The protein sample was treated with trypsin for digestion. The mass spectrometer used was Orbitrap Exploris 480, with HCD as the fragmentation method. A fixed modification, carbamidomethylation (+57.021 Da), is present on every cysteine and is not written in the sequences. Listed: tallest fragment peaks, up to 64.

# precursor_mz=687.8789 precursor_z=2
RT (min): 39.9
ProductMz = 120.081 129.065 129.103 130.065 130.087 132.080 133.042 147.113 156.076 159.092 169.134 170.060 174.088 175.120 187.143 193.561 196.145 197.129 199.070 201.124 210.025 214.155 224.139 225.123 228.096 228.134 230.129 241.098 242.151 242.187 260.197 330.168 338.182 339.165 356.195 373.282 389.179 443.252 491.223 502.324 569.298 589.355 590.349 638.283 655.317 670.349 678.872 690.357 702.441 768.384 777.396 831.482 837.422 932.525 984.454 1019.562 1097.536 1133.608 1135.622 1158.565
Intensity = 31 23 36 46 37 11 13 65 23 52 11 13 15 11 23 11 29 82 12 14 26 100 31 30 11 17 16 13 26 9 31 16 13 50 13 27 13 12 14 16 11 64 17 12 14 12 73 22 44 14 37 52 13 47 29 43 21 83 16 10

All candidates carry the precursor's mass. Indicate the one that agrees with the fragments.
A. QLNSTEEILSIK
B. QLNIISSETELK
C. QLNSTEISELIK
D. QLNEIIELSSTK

Option: C; peptide: QLNSTEISELIK. Matches (b and y ions) = 9 for A, 6 for B, 12 for C and 5 for D.

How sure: 99%
Labelled peaks: y1-H2O 129.10 | y1-NH3 130.09 | y1 147.11 | int(IS) 201.12 | a2 214.16 | b2-H2O 224.14 | b2-NH3 225.12 | int(LN) 228.13 | b2 242.15 | y2-H2O 242.19 | y2 260.20 | int(EIS) 330.17 | b3-H2O 338.18 | b3-NH3 339.17 | b3 356.20 | y3 373.28 | int(ISEL) 443.25 | y4 502.32 | y5 589.36 | prec-H2O(2+) 678.87 | y6 702.44 | b7-H2O 768.38 | y7 831.48 | y8 932.53 | y9 1019.56 | y10 1133.61